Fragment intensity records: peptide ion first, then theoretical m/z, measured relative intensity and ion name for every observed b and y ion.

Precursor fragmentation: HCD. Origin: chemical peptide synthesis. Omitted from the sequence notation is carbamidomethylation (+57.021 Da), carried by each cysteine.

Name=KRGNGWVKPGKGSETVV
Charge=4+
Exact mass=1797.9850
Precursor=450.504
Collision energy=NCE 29
M/Z	RA [%]	Ion
118.086	100	y1
217.155	10	y2
350.188	17	b6^2+
399.722	20	b7^2+
403.572	2	b11^3+
437.237	2	y9^2+
451.590	4	b13^3+
456.268	2	b4
463.770	35	b8^2+
494.604	12	b14^3+
512.296	5	b9^2+
513.289	14	b5
528.286	97	b15^3+
540.807	3	b10^2+
561.309	35	b16^3+
604.854	6	b11^2+
633.365	6	b12^2+
676.881	5	b13^2+
699.369	8	b6
741.402	16	b14^2+
791.926	17	b15^2+
798.437	21	b7
926.532	3	b8

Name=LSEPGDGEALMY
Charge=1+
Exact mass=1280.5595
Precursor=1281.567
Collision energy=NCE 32
M/Z	RA [%]	Ion
182.081	10	y1
313.122	18	y2
497.243	11	y4
785.331	28	b8
856.368	61	b9
952.408	100	y9
969.452	31	b10
1100.493	13	b11

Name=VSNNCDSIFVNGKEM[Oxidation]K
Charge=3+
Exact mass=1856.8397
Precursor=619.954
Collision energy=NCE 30
M/Z	RA [%]	Ion
147.113	22	y1
187.108	36	b2
294.148	22	y2
361.679	14	y6^2+
411.213	14	y7^2+
423.191	6	y3
484.747	39	y8^2+
541.289	5	y9^2+
551.286	4	y4
584.805	8	y10^2+
608.307	37	y5
642.319	24	y11^2+
722.334	100	y12^2+
722.350	100	y6
779.355	46	y13^2+
821.419	45	y7
836.377	45	y14^2+
879.893	82	y15^2+
890.367	7	b8
968.487	60	y8
1081.571	7	y9

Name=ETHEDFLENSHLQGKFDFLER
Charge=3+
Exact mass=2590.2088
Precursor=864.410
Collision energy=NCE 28
M/Z	RA [%]	Ion
175.119	18	y1
304.162	7	y2
368.156	24	b3
417.246	5	y3
497.199	21	b4
564.314	41	y4
570.296	6	y9^2+
612.226	12	b5
626.838	20	y10^2+
670.281	15	b11^2+
679.341	8	y5
695.367	21	y11^2+
726.823	13	b12^2+
738.883	15	y12^2+
759.294	9	b6
790.852	7	b13^2+
795.905	29	y13^2+
826.409	29	y6
860.426	31	y14^2+
872.378	9	b7
916.968	39	y15^2+
954.504	10	y7
990.502	58	y16^2+
1001.421	6	b8
1011.526	55	y8
1014.458	6	b17^2+
1048.016	96	y17^2+
1112.537	100	y18^2+
1139.584	50	y9
1181.067	10	y19^2+
1202.496	9	b10
1252.668	23	y10